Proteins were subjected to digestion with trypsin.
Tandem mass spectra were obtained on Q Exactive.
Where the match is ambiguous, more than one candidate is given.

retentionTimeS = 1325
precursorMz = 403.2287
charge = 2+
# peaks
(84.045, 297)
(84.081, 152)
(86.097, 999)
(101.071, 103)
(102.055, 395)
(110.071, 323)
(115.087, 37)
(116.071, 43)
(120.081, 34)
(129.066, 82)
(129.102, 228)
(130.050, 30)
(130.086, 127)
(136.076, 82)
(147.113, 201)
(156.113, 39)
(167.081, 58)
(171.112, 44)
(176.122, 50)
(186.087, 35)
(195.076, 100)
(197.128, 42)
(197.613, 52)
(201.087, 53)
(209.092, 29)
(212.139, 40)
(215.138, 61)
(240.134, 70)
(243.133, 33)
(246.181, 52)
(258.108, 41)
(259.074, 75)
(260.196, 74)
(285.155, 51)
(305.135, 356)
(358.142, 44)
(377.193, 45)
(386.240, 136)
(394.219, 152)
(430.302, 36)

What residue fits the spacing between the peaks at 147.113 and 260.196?
The gap is 113.083, which matches leucine or isoleucine (L/I), residue mass 113.084.

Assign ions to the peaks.
* 84.045 = Imm-E-H2O
* 84.081 = Imm-K-NH3
* 86.097 = Imm-L/I
* 102.055 = a_1
* 129.102 = y_1-H2O
* 130.086 = y_1-NH3
* 147.113 = y_1
* 171.112 = internal VA
* 259.074 = b_2-H2O
* 260.196 = y_2
* 358.142 = b_3-H2O
* 394.219 = prec-H2O++
* 430.302 = y_4

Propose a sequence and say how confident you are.
EM[Oxidation]VAVLK
Match confidence: 95%